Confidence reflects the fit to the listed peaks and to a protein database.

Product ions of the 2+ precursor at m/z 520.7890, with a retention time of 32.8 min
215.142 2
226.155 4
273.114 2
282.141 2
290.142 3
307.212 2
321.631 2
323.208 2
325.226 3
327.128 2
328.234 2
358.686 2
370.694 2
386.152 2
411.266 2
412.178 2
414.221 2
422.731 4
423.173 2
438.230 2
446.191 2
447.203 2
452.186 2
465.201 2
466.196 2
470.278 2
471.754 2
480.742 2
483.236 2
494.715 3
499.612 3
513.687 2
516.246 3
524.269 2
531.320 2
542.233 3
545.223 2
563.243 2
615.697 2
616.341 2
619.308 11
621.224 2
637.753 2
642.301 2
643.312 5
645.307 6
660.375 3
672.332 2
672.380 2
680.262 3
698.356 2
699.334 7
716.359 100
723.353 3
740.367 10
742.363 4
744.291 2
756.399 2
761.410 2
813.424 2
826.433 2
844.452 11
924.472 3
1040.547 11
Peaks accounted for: y2 (290.142); y5 (619.308); y6 (716.359); y6(2+) (358.686); y7 (844.452); y7(2+) (422.731); b3 (325.226); y6-H2O (698.356); y6-NH3 (699.334); y7-H2O (826.433); y7-NH3(2+) (414.221); y8-NH3 (924.472); b3-H2O (307.212); int(PK) (226.155); int(PKP) (323.208)
Likeliest peptide: VPKPTIDDR (prob. 0.99)
Theoretical neutral mass: 1039.5662 Da
Intensity explained: 56%
Backbone bonds with an ion: 4 of 8
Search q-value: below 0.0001
Source protein: Uncharacterized protein C119.09c (SPBC119.09c, O42901)
Protein positions: 17-25

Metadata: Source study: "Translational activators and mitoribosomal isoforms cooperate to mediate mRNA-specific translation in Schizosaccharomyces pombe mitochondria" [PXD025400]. The sample analysed here came from Schizosaccharomyces pombe 927. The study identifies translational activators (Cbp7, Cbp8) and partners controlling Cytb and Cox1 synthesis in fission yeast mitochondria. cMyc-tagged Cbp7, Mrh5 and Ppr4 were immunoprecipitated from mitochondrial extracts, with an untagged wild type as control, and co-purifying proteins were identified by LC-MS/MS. Sample details: material: mitochondria; extract: anti-cMyc immunoprecipitate. Enzyme: trypsin. Acquisition instrument: timsTOF Pro.